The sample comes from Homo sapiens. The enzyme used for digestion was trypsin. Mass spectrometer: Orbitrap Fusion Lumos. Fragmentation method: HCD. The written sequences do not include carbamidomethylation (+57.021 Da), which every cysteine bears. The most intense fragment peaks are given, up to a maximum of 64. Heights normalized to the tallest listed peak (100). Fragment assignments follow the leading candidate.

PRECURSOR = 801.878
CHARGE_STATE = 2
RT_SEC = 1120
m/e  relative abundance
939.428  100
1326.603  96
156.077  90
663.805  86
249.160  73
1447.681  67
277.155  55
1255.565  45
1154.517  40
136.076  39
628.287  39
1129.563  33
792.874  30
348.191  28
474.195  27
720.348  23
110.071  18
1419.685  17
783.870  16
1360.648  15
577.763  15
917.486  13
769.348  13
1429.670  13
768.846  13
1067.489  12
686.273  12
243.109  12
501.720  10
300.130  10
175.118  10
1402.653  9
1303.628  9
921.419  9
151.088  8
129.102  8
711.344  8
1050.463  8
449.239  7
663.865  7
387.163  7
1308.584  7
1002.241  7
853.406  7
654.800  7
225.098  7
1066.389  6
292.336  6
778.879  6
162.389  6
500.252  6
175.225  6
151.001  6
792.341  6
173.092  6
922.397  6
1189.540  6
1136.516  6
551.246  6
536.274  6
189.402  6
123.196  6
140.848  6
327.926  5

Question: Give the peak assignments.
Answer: 156.077 y1 +H, 243.109 y2 +S, 300.130 y3 +G, 387.163 y4 +S, 474.195 y5 +S, 686.273 y7 +PD, 939.428 y9 +PR, 1067.489 y10 +Q, 1154.517 y11 +S, 577.763 y11^2+, 1255.565 y12 +T, 628.287 y12^2+, 1326.603 y13 +A, 663.805 y13^2+, 720.348 y14^2+ +L, 277.155 b2 +YL, 348.191 b3 +A, 449.239 b4 +T, 536.274 b5 +S, 917.486 b8 +QPR, 1129.563 b10 +PD, 1303.628 b12 +SS, 1360.648 b13 +G, 1447.681 b14 +S, 225.098 y2-18, 921.419 y9-18, 922.397 y9-17, 1050.463 y10-17, 1136.516 y11-18, 1308.584 y13-18, 654.800 y13-18^2+, 711.344 y14-18^2+, 1429.670 b14-18, 249.160 a2, 1419.685 a14, 792.874 prec-18^2+, 173.092 internal-AT, 110.071 imm. H, 136.076 imm. Y

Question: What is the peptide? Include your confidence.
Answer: YLATSQPRPDSSGSH
ID confidence: 99%
Could also be: n/a

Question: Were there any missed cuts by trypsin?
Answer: None present.